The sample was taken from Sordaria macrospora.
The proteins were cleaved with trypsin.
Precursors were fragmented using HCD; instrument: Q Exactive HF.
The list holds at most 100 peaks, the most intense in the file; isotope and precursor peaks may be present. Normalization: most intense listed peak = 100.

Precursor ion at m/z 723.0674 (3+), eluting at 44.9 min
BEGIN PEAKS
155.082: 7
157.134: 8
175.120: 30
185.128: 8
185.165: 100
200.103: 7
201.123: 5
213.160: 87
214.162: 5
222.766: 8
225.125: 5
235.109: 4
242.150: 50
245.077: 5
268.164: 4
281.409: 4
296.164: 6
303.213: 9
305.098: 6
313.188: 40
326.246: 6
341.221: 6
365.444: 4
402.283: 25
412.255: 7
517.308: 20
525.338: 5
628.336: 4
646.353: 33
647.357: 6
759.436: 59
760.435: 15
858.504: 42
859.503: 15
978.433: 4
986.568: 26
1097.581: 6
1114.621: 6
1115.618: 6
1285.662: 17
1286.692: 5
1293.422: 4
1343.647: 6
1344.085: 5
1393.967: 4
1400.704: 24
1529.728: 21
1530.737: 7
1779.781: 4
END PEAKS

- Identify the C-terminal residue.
  Arginine (R).

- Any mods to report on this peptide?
  Nope.

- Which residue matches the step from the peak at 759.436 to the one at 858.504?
  Peak-to-peak difference 99.068; matches valine (V), residue mass 99.068.

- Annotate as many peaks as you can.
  [(175.120, "y1 +R"), (303.213, "y2 +K"), (402.283, "y3 +V"), (517.308, "y4 +D"), (646.353, "y5 +E"), (759.436, "y6 +I"), (858.504, "y7 +V"), (986.568, "y8 +Q"), (1114.621, "y9 +Q"), (1285.662, "y11 +GN"), (1400.704, "y12 +D"), (1529.728, "y13 +E"), (213.160, "b2 +IV"), (326.246, "b3 +I"), (525.338, "b5 +QA"), (628.336, "y5-H2O"), (1097.581, "y9-NH3"), (185.165, "a2"), (157.134, "AI-CO internal"), (185.128, "AI internal"), (200.103, "QA internal"), (242.150, "IQ internal"), (245.077, "ED internal"), (313.188, "IQA internal"), (341.221, "VIQ internal"), (412.255, "VIQA internal"), (214.162, "b2 isotope"), (647.357, "y5 isotope"), (760.435, "y6 isotope"), (859.503, "y7 isotope"), (1115.618, "y9 isotope"), (1530.737, "y13 isotope")]

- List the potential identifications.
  {"IVIQAIEDGNQQVIEDVKR": "99%"}

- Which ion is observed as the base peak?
  For m/z 185.165, the assignment is a2: the first 2 residues (IV), charge 1+, minus CO.

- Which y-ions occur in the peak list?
  y1, y2, y3, y4, y5, y6, y7, y8, y9, y11, y12 and y13.

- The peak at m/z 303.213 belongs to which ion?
  What appears at m/z 303.213 is y2, namely the last 2 residues (KR), charge 1+.